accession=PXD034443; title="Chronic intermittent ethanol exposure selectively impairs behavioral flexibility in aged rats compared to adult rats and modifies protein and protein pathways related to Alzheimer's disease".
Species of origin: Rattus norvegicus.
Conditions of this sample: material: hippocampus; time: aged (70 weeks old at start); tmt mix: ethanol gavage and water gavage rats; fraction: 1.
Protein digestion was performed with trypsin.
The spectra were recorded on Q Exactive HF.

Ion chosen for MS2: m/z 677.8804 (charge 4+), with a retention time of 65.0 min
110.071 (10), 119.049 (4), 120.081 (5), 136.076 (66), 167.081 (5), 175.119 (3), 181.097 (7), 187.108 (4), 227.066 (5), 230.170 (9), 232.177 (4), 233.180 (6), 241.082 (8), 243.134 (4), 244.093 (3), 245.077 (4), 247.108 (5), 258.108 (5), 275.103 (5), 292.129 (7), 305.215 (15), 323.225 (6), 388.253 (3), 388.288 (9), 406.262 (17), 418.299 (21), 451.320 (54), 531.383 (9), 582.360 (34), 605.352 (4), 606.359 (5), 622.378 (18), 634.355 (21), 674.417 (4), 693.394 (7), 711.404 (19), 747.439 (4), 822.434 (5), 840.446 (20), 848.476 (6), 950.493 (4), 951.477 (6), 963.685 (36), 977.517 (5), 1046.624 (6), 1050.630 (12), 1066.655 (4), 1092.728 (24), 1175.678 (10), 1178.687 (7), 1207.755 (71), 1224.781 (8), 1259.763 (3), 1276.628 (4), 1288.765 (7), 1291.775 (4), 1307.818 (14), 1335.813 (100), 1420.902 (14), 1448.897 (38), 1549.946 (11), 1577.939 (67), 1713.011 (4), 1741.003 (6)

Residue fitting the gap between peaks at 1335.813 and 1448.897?
Here the gap is 113.084, a match for leucine or isoleucine (L/I) with its residue mass of 113.084.

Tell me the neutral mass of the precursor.
(m/z − 1.00728) × 4 = 2707.492 Da.

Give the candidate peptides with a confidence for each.
  (tmtpro)-LIK(tmtpro)EDQLEYQEEMK(tmtpro), 99%

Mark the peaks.
immonium Y (136.076), ED-H2O internal (227.066), LE internal (243.134), DQ internal (244.093), ED internal (245.077), QE internal (258.108), YQ internal (292.129), tag ion (305.215), b1 (418.299), y1 (451.320), b2 (531.383), y2 (582.360), y3-H2O (693.394), y3 (711.404), y4-H2O (822.434), y4 (840.446), y5-H2O (950.493), y5-NH3 (951.477), b3 (963.685), b4 (1092.728), b5 (1207.755), a6 (1307.818), b6 (1335.813), a7 (1420.902), b7 (1448.897), a8 (1549.946), b8 (1577.939), a9 (1713.011), b9 (1741.003)

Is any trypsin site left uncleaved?
1, located after K3.